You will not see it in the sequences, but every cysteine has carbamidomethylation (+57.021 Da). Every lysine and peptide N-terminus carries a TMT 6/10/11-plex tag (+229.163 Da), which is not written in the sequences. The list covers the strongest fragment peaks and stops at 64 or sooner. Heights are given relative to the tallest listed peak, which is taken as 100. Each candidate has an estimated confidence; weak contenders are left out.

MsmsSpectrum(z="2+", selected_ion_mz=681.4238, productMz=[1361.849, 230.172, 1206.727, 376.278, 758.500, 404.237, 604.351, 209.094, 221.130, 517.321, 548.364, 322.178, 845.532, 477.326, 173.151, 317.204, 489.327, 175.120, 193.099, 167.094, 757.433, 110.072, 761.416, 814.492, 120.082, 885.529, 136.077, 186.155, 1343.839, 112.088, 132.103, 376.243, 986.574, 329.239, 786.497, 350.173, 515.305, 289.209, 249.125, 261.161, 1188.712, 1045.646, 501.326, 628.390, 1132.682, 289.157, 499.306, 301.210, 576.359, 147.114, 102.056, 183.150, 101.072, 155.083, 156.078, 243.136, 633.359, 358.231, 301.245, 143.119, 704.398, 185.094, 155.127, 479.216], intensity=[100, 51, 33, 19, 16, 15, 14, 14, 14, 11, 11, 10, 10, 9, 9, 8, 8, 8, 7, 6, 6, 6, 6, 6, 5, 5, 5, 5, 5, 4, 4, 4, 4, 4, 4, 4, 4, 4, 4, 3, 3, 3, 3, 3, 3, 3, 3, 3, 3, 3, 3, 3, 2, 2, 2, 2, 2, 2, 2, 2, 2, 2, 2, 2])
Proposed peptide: SSISPIATK
Confidence: 50%
Competing matches: SSISPLATK 50%
Leucine and isoleucine cannot be told apart here.
Observed mass: 1360.833 Da
Marked peaks for the first candidate: prec 1361.849 | tag ion 230.172 | y1 376.278 | y5 758.500 | b2 404.237 | b4 604.351 | b3 517.321 | y3 548.364 | y6 845.532 | y2 477.326 | b1 317.204 | a3 489.327 | b6 814.492 | b7 885.529 | a2 376.243 | b8 986.574 | a6 786.497 | a1 289.209 | y8 1045.646 | b3-H2O 499.306 | a4 576.359

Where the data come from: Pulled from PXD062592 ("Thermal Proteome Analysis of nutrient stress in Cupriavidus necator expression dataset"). Taxonomy: Cupriavidus necator H16. Cleaved with trypsin. Recorded on Q Exactive. These are deconvoluted peaks, so an ion of higher charge, the precursor included, can appear at its 1+ m/z.